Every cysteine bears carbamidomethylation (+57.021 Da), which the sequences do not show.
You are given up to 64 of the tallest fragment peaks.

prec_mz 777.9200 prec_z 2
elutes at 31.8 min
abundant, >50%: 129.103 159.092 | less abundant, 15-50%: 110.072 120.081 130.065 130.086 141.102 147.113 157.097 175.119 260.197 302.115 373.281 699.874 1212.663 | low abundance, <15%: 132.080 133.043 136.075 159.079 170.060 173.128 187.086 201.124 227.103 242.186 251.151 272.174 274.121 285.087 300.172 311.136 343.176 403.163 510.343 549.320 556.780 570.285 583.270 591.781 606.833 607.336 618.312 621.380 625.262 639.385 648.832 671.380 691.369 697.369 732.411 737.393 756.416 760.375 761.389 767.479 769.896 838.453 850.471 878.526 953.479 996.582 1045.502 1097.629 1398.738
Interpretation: [+43.0058]-IWDTTQKEHLLK - firm, 99%
Share of listed intensity explained: 68% | Protein match: WD repeat-containing protein 1 (WDR1, O75083)
Fragment annotation: {"110.072": "Imm-H", "129.103": "a1", "130.086": "y1-NH3", "147.113": "y1", "157.097": "b1", "159.092": "Imm-W", "242.186": "y2-H2O", "251.151": "int(HL)", "260.197": "y2", "274.121": "int(WD-CO)", "302.115": "int(WD)", "343.176": "b2", "373.281": "y3", "403.163": "int(WDT)", "510.343": "y4", "549.320": "y9 2+", "583.270": "b9-NH3 2+", "591.781": "b9 2+", "606.833": "y10 2+", "607.336": "y10 2+ isotope", "621.380": "y5-H2O", "639.385": "y5", "699.874": "y11 2+", "767.479": "y6", "996.582": "y8", "1045.502": "b8", "1097.629": "y9", "1212.663": "y10", "1398.738": "y11"}

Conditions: Species: Homo sapiens. Conditions of this sample: material: lung tissue; clinical group: adjacent non-tumor lung; method: label-free LC-MS/MS, Q Exactive, basic reversed-phase fractionation; fraction: bRPLC fraction 10. The protease used was trypsin. Tandem mass spectra were obtained by HCD.